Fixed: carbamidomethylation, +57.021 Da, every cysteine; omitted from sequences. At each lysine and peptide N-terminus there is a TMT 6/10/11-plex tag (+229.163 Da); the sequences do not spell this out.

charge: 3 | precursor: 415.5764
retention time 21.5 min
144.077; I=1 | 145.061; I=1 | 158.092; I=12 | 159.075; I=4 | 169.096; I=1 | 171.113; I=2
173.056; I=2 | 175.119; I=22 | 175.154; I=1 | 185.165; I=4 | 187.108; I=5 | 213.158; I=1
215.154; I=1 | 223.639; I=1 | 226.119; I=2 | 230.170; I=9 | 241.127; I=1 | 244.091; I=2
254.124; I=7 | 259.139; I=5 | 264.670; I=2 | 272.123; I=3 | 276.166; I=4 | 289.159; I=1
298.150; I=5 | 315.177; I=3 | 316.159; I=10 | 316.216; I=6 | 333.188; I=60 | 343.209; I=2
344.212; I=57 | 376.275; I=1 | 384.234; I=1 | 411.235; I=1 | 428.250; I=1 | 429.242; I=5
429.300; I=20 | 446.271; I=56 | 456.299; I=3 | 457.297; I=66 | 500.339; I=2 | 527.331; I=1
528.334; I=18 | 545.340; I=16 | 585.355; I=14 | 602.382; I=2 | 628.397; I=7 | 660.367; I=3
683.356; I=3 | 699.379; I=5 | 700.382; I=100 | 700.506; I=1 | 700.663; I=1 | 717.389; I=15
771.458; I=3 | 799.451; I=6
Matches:
1) NLAGDVIGTR: confident, 99%
Mods: only the fixed ones
Error: -1.1 ppm
Intensity explained: 92%
Measured neutral mass: 1243.707 Da
Peak labels:
144.077; I=1 <unknown> | 145.061; I=1 <int. GD-CO> | 158.092; I=12 <y1-NH3> | 159.075; I=4 <int. GT> | 169.096; I=1 <unknown> | 171.113; I=2 <int. IG>
173.056; I=2 <int. GD> | 175.119; I=22 <y1> | 175.154; I=1 <unknown> | 185.165; I=4 <int. VI-CO> | 187.108; I=5 <unknown> | 213.158; I=1 <int. VI>
215.154; I=1 <unknown> | 223.639; I=1 <y4++> | 226.119; I=2 <unknown> | 230.170; I=9 <tag ion> | 241.127; I=1 <unknown> | 244.091; I=2 <int. AGD>
254.124; I=7 <unknown> | 259.139; I=5 <y2-NH3> | 264.670; I=2 <unknown> | 272.123; I=3 <int. GDV> | 276.166; I=4 <y2> | 289.159; I=1 <unknown>
298.150; I=5 <unknown> | 315.177; I=3 <y3-H2O> | 316.159; I=10 <y3-NH3> | 316.216; I=6 <a1> | 333.188; I=60 <y3> | 343.209; I=2 <unknown>
344.212; I=57 <b1> | 376.275; I=1 <unknown> | 384.234; I=1 <unknown> | 411.235; I=1 <unknown> | 428.250; I=1 <unknown> | 429.242; I=5 <y4-NH3>
429.300; I=20 <a2> | 446.271; I=56 <y4> | 456.299; I=3 <unknown> | 457.297; I=66 <b2> | 500.339; I=2 <a3> | 527.331; I=1 <y5-H2O>
528.334; I=18 <b3> | 545.340; I=16 <y5> | 585.355; I=14 <b4> | 602.382; I=2 <unknown> | 628.397; I=7 <unknown> | 660.367; I=3 <y6>
683.356; I=3 <b5-NH3> | 699.379; I=5 <y7-H2O> | 700.382; I=100 <b5> | 700.506; I=1 <unknown> | 700.663; I=1 <unknown> | 717.389; I=15 <y7>
771.458; I=3 <a6> | 799.451; I=6 <b6>

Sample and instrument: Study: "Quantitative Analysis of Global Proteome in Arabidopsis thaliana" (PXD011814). The sample was taken from Arabidopsis thaliana. Sample conditions: material: seedling. Digest: trypsin. Spectra from Q Exactive, fragmentation method HCD.